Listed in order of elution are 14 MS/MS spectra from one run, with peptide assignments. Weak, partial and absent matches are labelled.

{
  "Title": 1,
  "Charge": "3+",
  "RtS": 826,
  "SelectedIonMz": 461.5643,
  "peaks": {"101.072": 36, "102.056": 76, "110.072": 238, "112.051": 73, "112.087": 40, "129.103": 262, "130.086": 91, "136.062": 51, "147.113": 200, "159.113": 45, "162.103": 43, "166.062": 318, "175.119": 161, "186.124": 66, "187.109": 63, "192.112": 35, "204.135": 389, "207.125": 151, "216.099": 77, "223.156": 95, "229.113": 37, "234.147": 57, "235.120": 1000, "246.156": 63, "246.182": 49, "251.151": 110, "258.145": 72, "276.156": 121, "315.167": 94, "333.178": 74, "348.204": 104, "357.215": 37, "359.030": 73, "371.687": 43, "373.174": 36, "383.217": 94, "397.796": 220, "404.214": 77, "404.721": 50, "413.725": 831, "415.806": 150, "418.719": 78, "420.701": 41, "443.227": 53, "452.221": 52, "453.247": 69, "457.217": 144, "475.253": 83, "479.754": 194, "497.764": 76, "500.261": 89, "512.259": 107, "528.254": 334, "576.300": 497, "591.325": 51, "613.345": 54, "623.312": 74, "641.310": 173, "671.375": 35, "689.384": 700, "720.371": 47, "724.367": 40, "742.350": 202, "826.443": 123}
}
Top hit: (+57.02)-RDQALTEEHAR
Confidence: uncertain
Not ruled out: RD(+57.02)QALTEEHAR, outside chance
Peaks accounted for for the leading candidate: 528.254 b4+; 110.072 Imm-H; 742.350 y6+; 175.119 y1+; 457.217 b3+; 512.259 y4+; 383.217 y3+; 500.261 a4+; 102.056 Imm-E; 246.156 y2+; 112.087 Imm-R-NH3; 229.113 b3++; 101.072 Imm-Q; 192.112 y3++

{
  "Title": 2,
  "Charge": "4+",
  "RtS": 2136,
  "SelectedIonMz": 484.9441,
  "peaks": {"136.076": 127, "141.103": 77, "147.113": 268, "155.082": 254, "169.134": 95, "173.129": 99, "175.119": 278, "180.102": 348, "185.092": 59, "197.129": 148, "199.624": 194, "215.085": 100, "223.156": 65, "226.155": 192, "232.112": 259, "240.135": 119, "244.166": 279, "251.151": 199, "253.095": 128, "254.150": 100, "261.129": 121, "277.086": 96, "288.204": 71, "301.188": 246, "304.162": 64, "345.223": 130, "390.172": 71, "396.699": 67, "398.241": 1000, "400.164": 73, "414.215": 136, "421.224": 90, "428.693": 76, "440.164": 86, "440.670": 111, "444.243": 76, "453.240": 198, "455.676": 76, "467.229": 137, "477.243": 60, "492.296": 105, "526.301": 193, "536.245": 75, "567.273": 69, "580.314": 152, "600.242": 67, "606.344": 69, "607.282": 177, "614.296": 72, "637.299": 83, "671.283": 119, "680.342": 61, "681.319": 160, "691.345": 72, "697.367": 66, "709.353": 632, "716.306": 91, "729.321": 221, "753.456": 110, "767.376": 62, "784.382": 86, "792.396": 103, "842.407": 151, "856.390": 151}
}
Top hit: M(+15.99)EEESGAPGVPSGNGAPGPK with an iron(III) ion in place of three protons (+52.911 Da) (unlocalised)
Confidence: uncertain
Peaks accounted for: 398.241 y4+; 244.166 y2+; 147.113 y1+; 301.188 y3+; 199.624 y4++; 526.301 y6+; 226.155 y2-H2O+; 254.150 int PGV; 277.086 b2+; 697.367 y8+; 767.376 y9-NH3+; 680.342 y8-NH3+

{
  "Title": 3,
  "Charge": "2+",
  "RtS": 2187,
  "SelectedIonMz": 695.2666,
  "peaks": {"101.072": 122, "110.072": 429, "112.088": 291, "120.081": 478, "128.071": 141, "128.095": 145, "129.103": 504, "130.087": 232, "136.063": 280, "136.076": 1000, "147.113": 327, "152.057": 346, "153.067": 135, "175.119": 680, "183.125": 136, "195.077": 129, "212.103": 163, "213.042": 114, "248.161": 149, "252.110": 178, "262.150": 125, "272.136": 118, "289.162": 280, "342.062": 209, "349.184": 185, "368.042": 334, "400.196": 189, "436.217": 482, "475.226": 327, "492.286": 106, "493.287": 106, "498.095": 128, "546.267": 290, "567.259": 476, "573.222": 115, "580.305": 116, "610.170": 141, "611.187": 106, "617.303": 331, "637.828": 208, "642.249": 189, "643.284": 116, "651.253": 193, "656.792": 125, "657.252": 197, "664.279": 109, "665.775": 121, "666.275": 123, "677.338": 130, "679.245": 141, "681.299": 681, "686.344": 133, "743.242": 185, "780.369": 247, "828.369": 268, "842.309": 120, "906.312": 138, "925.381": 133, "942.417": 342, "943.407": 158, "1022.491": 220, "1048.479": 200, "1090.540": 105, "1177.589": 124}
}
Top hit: DAQELYAAGENR with an iron(III) ion in place of three protons (+52.911 Da) (unlocalised)
Confidence: probable
Peaks accounted for: 136.076 Imm-Y; 175.119 y1+; 368.042 b3+; 617.303 y6+; 475.226 y4+; 112.088 Imm-R-NH3; 546.267 y5+; 289.162 y2+; 780.369 y7+; 1022.491 y9+; 400.196 y3-H2O+; 610.170 b5+; 101.072 Imm-Q; 272.136 y2-NH3+

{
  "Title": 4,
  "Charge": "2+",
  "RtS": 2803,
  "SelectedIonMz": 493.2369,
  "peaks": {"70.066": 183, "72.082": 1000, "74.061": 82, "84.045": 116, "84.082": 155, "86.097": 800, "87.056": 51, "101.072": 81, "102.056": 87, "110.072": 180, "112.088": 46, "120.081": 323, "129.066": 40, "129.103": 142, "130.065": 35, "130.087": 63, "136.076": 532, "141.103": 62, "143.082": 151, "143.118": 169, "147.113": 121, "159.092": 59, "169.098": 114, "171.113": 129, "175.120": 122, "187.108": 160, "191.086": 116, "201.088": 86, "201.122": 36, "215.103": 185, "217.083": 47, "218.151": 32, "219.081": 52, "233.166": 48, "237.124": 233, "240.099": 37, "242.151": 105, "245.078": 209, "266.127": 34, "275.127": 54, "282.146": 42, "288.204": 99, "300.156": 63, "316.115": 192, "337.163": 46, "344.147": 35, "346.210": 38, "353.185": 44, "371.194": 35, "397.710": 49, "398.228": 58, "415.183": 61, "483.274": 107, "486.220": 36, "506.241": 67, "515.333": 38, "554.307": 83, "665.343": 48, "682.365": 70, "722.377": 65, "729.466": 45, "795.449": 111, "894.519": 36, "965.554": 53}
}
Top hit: SMFIAC(+57.02)AGK picked at isotope +1
Confidence: outside chance
Peaks accounted for: 86.097 Imm-L/I; 120.081 Imm-F; 187.108 y2-NH3+; 84.082 Imm-K-NH3; 129.103 y1-H2O+; 147.113 y1+; 191.086 a2+; 506.241 y5+; 130.087 y1-NH3+; 219.081 b2+

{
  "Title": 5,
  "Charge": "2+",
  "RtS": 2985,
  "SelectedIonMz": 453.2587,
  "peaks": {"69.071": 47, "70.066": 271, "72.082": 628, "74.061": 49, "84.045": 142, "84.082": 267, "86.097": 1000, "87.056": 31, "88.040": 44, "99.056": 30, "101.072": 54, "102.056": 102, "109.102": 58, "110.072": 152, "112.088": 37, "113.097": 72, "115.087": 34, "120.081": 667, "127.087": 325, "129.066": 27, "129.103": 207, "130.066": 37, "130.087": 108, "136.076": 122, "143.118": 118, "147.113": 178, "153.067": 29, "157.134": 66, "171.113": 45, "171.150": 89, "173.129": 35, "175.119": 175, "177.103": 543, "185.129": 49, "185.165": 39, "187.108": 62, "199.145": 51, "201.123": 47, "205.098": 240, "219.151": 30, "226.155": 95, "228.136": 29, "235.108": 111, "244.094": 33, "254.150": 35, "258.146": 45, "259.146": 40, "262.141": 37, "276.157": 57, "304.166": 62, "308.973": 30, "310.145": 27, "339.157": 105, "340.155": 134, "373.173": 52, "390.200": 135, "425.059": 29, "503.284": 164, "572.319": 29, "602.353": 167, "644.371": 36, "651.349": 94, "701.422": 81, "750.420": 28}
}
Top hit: GFVVINQ(+0.98)K
Confidence: secure
Modifications: deamidation on Q7
Intensity explained: 61%
Peaks accounted for: 86.097 Imm-L/I; 120.081 Imm-F; 72.082 Imm-V; 177.103 a2+; 84.082 Imm-K-NH3; 205.098 b2+; 129.103 y1-H2O+; 147.113 y1+; 602.353 y5+; 503.284 y4+; 390.200 y3+; 130.087 y1-NH3+; 171.150 int VV-CO; 701.422 y6+; 304.166 b3+; 276.157 y2+; 373.173 y3-NH3+; 199.145 int VV; 258.146 y2-H2O+; 244.094 int NQ(+0.98); 87.056 Imm-N; 228.136 int IN

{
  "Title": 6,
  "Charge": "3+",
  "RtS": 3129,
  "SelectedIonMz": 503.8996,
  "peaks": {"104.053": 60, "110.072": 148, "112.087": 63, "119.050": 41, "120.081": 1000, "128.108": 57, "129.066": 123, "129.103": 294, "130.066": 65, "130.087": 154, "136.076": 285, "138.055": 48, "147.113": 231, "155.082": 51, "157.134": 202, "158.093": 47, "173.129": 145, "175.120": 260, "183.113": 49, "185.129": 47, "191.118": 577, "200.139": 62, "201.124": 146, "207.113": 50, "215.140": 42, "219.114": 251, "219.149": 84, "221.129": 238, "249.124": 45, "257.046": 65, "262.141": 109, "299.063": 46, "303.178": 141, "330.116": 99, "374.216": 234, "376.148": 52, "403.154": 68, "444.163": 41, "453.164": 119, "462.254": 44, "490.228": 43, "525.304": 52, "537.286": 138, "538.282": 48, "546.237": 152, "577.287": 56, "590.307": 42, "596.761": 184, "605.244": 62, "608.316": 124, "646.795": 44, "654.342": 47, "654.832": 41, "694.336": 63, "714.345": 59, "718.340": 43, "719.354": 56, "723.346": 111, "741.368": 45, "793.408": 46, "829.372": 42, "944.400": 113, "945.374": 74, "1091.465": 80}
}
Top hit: AFVTFDDHDTVDK
Confidence: secure
Modifications: none
Intensity explained: 54%
Peaks accounted for: 120.081 Imm-F; 191.118 a2+; 129.103 y1-H2O+; 219.114 b2+; 221.129 int TF-CO; 147.113 y1+; 596.761 y10++; 130.087 y1-NH3+; 546.237 y9++; 110.072 Imm-H; 201.124 int VT; 173.129 int VT-CO; 944.400 y8+; 262.141 y2+; 1091.465 y9+; 714.345 y6+; 577.287 y5+; 183.113 int VT-H2O; 249.124 int TF; 462.254 y4+; 829.372 y7+

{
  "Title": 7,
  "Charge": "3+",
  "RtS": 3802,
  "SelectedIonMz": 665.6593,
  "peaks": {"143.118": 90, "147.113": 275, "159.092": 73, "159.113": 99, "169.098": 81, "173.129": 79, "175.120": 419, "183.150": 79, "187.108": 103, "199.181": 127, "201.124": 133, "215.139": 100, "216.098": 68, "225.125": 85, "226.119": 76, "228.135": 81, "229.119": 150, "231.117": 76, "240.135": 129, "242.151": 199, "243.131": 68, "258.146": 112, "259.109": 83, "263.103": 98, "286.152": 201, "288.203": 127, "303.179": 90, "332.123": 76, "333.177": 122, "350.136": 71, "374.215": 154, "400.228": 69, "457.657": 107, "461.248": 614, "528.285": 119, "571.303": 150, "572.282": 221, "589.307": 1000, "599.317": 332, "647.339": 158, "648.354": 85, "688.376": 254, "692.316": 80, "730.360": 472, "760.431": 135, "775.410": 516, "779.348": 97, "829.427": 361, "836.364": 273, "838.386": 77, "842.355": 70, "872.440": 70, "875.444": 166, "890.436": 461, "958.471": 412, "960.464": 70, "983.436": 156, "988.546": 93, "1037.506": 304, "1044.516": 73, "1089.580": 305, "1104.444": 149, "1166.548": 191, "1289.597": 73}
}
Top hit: KN(+0.98)GVQAMVEFDSVQSAQR
Confidence: probable
Not ruled out: KNGVQ(+0.98)AMVEFDSVQSAQR, outside chance
Modifications: deamidation on N2
Intensity explained: 65%
Peaks accounted for for the leading candidate: 589.307 y5+; 461.248 y4+; 775.410 y7+; 730.360 b7+; 890.436 y8+; 175.120 y1+; 958.471 b9+; 829.427 b8+; 599.317 b6+; 1037.506 y9+; 688.376 y6+; 572.282 y5-NH3+; 286.152 y2-NH3+; 1166.548 y10+; 374.215 y3+; 229.119 int VE; 201.124 int VE-CO; 528.285 b5+; 187.108 int SV; 159.113 int SV-CO; 263.103 int FD; 303.179 y2+; 169.098 int SV-H2O; 228.135 int VQ; 838.386 b16-NH3++; 231.117 int MV; 332.123 int FDS-H2O; 226.119 b2-H2O+; 1289.597 b12-H2O+; 350.136 int FDS; 216.098 int QS

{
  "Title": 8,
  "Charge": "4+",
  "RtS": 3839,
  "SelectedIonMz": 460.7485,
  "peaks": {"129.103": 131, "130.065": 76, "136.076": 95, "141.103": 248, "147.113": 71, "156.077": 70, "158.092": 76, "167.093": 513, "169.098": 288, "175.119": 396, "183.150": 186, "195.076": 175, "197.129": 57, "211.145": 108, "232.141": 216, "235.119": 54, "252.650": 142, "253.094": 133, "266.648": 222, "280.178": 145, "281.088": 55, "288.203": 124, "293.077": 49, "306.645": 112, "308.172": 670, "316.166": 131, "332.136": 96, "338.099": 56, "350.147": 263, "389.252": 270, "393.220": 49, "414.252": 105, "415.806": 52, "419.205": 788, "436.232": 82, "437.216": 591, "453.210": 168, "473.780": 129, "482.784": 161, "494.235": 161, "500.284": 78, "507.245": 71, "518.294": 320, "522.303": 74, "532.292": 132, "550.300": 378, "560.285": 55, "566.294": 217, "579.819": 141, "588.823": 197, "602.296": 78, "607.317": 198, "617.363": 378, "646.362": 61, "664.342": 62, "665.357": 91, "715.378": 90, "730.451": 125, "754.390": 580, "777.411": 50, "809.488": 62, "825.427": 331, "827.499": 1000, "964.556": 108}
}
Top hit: H(+57.02)LEINPDHPIVETLR
Confidence: uncertain
Not ruled out: (+57.02)-HLEINPDHPIVETLR, outside chance
Peaks accounted for for the leading candidate: 827.499 y7+; 419.205 b3-H2O+; 308.172 b2+; 437.216 b3+; 167.093 a1+; 175.119 y1+; 617.363 y5+; 550.300 b4+; 518.294 y4+; 389.252 y3+; 350.147 int PDH; 266.648 b4-H2O++; 588.823 y10++; 183.150 int PI-CO; 482.784 y8++; 280.178 a2+; 579.819 y10-H2O++; 253.094 int DH; 532.292 b4-H2O+; 473.780 y8-H2O++; 730.451 y6+; 288.203 y2+; 211.145 int PI; 964.556 y8+; 414.252 y7++; 500.284 y4-H2O+; 158.092 y1-NH3+; 522.303 a4+; 507.245 b8++; 809.488 y7-H2O+; 664.342 b5+; 560.285 int PDHPI; 235.119 int HP

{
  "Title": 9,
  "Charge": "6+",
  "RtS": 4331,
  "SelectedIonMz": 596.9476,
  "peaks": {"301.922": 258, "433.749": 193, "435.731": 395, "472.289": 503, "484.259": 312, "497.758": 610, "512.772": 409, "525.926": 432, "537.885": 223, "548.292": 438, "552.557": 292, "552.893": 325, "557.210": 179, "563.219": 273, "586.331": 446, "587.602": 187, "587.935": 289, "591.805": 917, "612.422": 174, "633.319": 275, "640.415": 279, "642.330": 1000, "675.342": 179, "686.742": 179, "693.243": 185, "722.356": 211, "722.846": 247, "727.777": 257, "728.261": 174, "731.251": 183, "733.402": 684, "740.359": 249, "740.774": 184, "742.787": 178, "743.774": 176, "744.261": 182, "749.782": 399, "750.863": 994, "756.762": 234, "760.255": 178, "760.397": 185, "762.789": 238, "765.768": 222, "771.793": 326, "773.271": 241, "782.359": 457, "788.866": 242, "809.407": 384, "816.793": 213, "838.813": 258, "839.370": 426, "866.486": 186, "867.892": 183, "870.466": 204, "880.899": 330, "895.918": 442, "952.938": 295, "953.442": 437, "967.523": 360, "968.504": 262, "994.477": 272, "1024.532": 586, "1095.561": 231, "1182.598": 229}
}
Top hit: none found

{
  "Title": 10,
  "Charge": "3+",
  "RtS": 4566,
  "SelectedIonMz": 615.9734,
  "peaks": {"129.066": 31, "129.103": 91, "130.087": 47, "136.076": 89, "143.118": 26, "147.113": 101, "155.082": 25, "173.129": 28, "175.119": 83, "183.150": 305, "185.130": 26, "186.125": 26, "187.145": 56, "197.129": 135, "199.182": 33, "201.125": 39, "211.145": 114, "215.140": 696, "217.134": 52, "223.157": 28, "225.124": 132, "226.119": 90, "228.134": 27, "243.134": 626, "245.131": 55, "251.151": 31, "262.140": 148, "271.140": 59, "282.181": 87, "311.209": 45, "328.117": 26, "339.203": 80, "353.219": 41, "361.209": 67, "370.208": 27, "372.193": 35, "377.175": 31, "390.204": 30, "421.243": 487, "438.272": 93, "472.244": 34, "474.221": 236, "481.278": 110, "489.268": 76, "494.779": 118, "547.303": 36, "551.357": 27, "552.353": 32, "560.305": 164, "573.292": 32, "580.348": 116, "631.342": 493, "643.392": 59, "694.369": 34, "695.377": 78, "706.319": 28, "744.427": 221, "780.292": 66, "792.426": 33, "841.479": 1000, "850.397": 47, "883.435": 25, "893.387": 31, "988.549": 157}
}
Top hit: PGAIVIDC(+57.02)GINYVPDDK
Confidence: probable
Modifications: carbamidomethylation on C8
Intensity explained: 16%
Peaks accounted for: 474.221 y4+; 262.140 y2+; 147.113 y1+; 438.272 b5+; 129.103 y1-H2O+; 226.119 b3+; 136.076 Imm-Y; 339.203 b4+; 130.087 y1-NH3+; 850.397 y7+; 311.209 a4+; 573.292 y5+; 551.357 b6+; 155.082 b2+; 883.435 b9+

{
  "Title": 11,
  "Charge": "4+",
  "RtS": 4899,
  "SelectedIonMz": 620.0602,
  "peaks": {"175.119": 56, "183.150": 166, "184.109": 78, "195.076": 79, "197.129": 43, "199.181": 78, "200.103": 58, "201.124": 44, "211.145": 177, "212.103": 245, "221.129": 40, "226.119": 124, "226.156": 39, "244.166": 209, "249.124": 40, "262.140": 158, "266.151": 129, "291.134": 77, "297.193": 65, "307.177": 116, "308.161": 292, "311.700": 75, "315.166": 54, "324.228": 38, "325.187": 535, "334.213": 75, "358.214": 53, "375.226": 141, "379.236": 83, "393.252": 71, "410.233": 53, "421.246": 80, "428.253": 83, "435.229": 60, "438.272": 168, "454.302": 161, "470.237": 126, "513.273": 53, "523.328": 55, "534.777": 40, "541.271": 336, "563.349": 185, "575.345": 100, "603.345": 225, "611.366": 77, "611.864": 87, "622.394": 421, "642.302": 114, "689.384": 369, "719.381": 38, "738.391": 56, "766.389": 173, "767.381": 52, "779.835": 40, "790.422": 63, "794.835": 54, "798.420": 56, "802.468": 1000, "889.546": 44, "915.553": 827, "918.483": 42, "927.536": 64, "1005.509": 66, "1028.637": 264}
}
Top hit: RSPEAPQPVIAMEEPAVPAPLPK, carrying an iron(III) ion in place of three protons (+52.911 Da) at an undetermined site
Confidence: uncertain
Peaks accounted for: 622.394 y6+; 541.271 b5+; 244.166 y2+; 766.389 b7+; 454.302 y4+; 470.237 b4+; 311.700 y6++; 738.391 a7+; 794.835 b14++; 889.546 y9+; 226.156 y2-H2O+

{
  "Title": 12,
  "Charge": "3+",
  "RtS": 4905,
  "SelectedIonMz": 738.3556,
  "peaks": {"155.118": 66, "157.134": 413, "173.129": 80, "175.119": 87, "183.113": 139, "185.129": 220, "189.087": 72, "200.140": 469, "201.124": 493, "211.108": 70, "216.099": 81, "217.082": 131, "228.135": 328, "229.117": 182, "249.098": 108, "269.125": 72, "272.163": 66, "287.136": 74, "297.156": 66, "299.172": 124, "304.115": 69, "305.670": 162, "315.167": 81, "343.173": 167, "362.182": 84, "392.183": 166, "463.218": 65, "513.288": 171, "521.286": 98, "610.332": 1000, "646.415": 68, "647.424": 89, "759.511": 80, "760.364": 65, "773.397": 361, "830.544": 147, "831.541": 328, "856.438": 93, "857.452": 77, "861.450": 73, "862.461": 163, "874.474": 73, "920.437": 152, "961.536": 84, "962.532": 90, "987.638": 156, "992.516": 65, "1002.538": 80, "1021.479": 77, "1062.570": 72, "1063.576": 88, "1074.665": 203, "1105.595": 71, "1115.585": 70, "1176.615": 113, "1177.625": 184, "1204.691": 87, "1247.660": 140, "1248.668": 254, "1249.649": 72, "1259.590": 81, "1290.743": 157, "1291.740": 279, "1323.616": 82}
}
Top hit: DLYANTVLSGGTTM(+15.99)YPGIAD(-18.01)R
Confidence: probable
Modifications: oxidation on M14 and dehydration on D20
Intensity explained: 36%
Peaks accounted for: 610.332 y6+; 201.124 a2+; 773.397 y7+; 229.117 b2+; 343.173 y3+; 392.183 b3+; 305.670 y6++; 920.437 y8+; 856.438 y8-CH4SO+; 175.119 y1+; 315.167 int NTV; 216.099 int GGT; 1021.479 y9+; 287.136 int ANT; 269.125 int ANT-H2O; 211.108 b2-H2O+; 297.156 y6-NH3++; 463.218 b4+

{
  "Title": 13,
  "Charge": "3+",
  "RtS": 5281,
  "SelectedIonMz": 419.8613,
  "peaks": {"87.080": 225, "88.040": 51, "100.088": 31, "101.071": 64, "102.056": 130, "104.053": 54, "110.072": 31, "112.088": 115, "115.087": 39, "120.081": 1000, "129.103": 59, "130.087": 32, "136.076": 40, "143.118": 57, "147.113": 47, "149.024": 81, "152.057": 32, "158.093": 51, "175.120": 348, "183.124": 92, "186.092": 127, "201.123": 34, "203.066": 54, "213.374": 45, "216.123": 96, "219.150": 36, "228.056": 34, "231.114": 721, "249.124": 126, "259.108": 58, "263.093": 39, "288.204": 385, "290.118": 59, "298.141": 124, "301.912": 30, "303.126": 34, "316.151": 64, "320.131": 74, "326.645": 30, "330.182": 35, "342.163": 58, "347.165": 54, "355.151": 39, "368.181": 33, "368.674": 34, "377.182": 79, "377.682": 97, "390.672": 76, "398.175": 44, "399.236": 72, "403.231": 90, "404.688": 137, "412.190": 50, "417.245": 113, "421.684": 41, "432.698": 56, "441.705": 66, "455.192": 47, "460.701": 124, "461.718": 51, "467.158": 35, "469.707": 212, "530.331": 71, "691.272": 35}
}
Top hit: EFVEAVLELR with an iron(III) ion in place of three protons (+52.911 Da); the site is not settled
Confidence: probable
Peaks accounted for: 120.081 Imm-F; 288.204 y2+; 175.120 y1+; 102.056 a1+; 249.124 a2+; 112.088 Imm-R-NH3; 417.245 y3+; 399.236 y3-H2O+; 530.331 y4+; 259.108 b2-H2O+; 432.698 y7-H2O++; 158.093 y1-NH3+

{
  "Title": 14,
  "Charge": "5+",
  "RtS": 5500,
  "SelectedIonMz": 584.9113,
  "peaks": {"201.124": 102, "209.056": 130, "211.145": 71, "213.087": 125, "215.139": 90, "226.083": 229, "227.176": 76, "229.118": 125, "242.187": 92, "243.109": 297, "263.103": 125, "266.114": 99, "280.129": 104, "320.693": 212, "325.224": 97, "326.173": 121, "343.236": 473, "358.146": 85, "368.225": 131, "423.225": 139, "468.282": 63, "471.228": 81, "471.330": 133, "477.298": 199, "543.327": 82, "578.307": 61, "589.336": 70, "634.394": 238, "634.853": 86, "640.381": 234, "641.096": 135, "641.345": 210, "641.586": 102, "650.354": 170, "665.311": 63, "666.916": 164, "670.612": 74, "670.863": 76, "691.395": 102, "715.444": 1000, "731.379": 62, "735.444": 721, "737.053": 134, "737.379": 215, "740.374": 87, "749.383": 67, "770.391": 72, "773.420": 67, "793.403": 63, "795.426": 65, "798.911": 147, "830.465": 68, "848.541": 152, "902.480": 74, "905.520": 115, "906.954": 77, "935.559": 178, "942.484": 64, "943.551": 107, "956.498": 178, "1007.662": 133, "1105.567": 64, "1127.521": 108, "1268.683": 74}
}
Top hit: NQVEIKPEMIGHYLGEFSITYKPVK
Confidence: probable
Modifications: none
Intensity explained: 35%
Peaks accounted for: 735.444 y6+; 343.236 y3+; 243.109 b2+; 634.394 y5+; 226.083 b2-NH3+; 935.559 y8+; 737.053 y19+++; 471.330 y4+; 368.225 y6++; 691.395 y12++; 325.224 y3-H2O+; 634.853 y11++; 358.146 int PEM; 471.228 int PEMI; 1268.683 y11+; 770.391 b13++; 468.282 y8++; 665.311 int PEMIGH

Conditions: organism=Homo sapiens. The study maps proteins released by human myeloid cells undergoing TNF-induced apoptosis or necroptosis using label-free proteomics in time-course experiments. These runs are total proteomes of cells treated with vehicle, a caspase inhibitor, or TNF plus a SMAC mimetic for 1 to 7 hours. Recorded for this sample: time: 3 h; method: label-free. The digestion used trypsin. Fragmentation mode: HCD.